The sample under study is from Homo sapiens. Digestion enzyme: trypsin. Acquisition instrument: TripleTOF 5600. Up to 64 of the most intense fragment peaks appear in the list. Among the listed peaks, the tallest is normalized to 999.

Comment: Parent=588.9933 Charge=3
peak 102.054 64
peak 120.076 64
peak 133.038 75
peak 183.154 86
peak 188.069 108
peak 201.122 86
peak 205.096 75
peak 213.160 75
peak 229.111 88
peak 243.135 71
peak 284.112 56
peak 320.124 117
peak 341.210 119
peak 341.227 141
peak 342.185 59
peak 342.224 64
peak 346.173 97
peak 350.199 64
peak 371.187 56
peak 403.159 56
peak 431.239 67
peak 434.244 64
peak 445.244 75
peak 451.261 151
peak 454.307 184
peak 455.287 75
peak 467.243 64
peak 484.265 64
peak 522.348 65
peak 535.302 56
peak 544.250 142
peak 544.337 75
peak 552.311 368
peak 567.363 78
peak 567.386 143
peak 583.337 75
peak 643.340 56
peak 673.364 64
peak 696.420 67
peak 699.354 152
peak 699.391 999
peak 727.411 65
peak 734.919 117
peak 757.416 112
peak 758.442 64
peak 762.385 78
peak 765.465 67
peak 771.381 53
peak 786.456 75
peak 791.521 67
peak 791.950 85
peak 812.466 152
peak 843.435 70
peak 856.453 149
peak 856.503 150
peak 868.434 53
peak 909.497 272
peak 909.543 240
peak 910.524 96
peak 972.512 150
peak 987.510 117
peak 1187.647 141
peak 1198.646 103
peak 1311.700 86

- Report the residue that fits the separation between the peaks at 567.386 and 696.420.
  The peaks are 129.034 apart, matching glutamate (E) with residue mass 129.043.

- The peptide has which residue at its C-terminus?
  Arginine, symbol R.

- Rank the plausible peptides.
  LVQLIEC[Carbamidomethyl]PIFTYLR
Certainty: 99%
Close rivals: n/a

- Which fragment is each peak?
  451.261 -> y3, 552.311 -> y4, 699.391 -> y5, 350.199 -> y5++, 812.466 -> y6, 1311.700 -> y10, 213.160 -> b2, 454.307 -> b4, 567.386 -> b5, 696.420 -> b6, 856.453 -> b7, 434.244 -> y3-NH3, 102.054 -> E immonium

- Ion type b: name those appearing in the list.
  b2, b4, b5, b6 and b7.